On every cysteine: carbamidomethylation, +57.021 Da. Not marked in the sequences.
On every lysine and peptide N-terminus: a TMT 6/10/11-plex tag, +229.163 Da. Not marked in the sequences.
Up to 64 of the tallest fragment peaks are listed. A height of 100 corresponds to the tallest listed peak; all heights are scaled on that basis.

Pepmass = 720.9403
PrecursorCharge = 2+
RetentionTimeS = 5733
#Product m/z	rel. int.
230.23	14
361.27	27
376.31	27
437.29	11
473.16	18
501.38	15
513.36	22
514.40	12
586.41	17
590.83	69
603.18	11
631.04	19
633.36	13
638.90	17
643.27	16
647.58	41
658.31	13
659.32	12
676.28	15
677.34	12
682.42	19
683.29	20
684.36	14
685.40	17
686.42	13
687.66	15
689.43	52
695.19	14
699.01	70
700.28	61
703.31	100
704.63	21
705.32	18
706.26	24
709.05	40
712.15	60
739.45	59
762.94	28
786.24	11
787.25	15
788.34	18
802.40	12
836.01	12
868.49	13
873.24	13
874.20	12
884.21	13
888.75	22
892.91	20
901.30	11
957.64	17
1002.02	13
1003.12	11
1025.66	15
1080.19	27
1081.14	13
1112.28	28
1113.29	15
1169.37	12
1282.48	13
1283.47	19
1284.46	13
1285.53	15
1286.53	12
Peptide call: VSGLQLTLQPR (0.90)
Chemical formula: C61[13C]4H114N17[15N]O18
Precursor neutral mass: 1439.866 Da
Peak annotations:
473.16 → b3
513.36 → y4
586.41 → b4
712.15 → p-H2O²⁺
1025.66 → y9

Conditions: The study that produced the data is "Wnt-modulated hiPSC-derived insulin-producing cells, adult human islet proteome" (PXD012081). The sample comes from Homo sapiens. Sample details: run type: fraction series; material: hiPSC-derived pancreatic endocrine cells and adult pancreatic islets (mixed in TMT pool); extract: basic pH reversed-phase peptide fraction. The digestion used trypsin. Instrument used: Orbitrap Fusion. Fragmentation used: CID. Fragment m/z values are accurate only to about 0.5.